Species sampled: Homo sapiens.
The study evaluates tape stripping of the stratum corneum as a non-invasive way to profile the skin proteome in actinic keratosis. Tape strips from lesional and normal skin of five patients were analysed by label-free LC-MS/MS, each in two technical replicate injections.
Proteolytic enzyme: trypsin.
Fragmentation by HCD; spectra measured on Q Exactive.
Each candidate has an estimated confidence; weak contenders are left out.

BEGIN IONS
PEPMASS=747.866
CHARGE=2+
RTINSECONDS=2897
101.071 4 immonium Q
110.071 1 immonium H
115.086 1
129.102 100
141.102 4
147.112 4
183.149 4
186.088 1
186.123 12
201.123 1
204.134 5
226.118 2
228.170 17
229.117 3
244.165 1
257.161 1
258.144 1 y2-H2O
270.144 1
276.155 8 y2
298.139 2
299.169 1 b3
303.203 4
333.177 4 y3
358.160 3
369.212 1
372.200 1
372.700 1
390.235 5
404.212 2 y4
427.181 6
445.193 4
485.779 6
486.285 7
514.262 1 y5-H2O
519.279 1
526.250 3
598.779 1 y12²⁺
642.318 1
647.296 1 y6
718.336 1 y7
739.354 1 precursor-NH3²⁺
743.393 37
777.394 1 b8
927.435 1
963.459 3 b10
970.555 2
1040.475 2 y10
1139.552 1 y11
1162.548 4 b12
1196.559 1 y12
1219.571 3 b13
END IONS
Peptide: LGQGVNHAADQAGKE (highly likely, 90%)
PTMs: none
Theoretical neutral mass: 1493.7223 Da
Explained intensity: 15%
Order not fixed by the main ion series: L1-Q3, N6-A8, K14-E15